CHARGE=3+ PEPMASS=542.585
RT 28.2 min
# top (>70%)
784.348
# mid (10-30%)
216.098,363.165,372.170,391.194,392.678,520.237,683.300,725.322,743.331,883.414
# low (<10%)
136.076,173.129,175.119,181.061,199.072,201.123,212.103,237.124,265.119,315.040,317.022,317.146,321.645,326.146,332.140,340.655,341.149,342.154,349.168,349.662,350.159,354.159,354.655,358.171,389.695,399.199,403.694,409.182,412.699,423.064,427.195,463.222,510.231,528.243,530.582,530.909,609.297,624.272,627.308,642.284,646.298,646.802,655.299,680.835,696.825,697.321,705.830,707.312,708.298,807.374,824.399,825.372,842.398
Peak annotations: 175.119 y1 +R; 391.194 y3 +SE; 520.237 y4 +E; 683.300 y5 +Y; 342.154 y5++; 784.348 y6 +T; 392.678 y6++; 883.414 y7 +V; 655.299 y11++; 705.830 y12++ +T; 216.098 b2 +SQ; 317.146 b3 +T; 528.243 b5 +PN; 642.284 b6 +N; 743.331 b7 +T; 842.398 b8 +V; 646.298 y11-H2O++; 696.825 y12-H2O++; 697.321 y12-NH3++; 199.072 b2-NH3; 510.231 b5-H2O; 624.272 b6-H2O; 725.322 b7-H2O; 825.372 b8-NH3; 173.129 int(TV-CO); 201.123 int(TV); 212.103 int(PN); 237.124 int(TY-CO); 265.119 int(TY); 326.146 int(PNN); 427.195 int(TPNN); 627.308 int(PNNTVT); 136.076 Y immonium; 646.802 y11-H2O++ isotope
ID: SQTPNNTVTYESER (0.99)
Mods: none | Formula: C66H104N20O28 | Intensity explained: 74% | Bond coverage: 10 of 13 | Source protein: E3 ubiquitin-protein ligase RLIM (RLIM, Q9NVW2) | Residues: 347-360 | Taxon: Homo sapiens | Observed mass: 1624.733 Da

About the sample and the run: The sample was prepared from Homo sapiens. The digesting enzyme was trypsin. Fragmented using HCD.